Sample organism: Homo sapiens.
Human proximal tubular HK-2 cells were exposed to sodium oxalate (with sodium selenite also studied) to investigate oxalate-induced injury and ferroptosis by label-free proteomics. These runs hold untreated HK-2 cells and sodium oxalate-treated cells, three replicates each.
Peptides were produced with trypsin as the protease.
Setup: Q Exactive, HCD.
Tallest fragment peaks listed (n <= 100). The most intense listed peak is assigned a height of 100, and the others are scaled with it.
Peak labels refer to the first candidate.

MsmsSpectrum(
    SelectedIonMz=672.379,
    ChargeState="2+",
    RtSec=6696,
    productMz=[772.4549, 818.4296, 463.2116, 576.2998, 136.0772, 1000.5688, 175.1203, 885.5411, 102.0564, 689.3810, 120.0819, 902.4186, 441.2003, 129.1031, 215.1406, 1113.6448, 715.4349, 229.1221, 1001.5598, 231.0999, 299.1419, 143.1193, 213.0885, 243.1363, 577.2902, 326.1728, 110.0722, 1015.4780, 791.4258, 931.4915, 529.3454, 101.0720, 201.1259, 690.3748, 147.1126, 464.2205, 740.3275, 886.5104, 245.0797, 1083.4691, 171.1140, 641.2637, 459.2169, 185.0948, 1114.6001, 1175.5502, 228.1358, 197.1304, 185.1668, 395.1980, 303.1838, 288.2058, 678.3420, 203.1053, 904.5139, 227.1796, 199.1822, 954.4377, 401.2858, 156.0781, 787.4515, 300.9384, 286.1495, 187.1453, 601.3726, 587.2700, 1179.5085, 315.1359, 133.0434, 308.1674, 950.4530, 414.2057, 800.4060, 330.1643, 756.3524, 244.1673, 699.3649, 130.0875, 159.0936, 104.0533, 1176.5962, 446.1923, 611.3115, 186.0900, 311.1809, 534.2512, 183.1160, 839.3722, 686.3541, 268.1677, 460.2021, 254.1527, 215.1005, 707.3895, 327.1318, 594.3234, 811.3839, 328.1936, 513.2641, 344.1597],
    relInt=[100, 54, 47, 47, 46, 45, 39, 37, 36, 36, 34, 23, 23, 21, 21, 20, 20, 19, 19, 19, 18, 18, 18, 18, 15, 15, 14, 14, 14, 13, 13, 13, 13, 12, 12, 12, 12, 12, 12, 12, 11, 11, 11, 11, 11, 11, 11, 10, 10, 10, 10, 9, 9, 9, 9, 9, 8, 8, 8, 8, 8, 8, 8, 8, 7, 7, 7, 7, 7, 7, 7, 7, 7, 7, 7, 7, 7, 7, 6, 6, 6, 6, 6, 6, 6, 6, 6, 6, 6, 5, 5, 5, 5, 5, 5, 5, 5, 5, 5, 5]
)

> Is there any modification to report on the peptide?
No, there is none to report.

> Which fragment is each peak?
| m/z | ion |
|---|---|
| 175.1203 | y1 +R |
| 288.2058 | y2 +L |
| 401.2858 | y3 +L |
| 529.3454 | y4 +Q |
| 715.4349 | y5 +W |
| 772.4549 | y6 +G |
| 885.5411 | y7 +I |
| 1000.5688 | y8 +D |
| 1113.6448 | y9 +L |
| 231.0999 | b2 +ET |
| 459.2169 | b4 +LD |
| 213.0885 | b2-18 |
| 326.1728 | b3-18 |
| 441.2003 | b4-18 |
| 611.3115 | b6-18 |
| 102.0564 | a1 |
| 203.1053 | a2 |
| 101.0720 | Imm-Q |
| 159.0936 | Imm-W |

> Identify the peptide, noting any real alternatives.
ETLDIGWQLLR 99%

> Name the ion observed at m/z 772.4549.
m/z 772.4549 is y6: the last 6 residues (GWQLLR), charge 1+.

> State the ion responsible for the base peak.
The peak at m/z 772.4549 is y6: the last 6 residues (GWQLLR), charge 1+.

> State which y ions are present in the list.
y1, y2, y3, y4, y5, y6, y7, y8 and y9.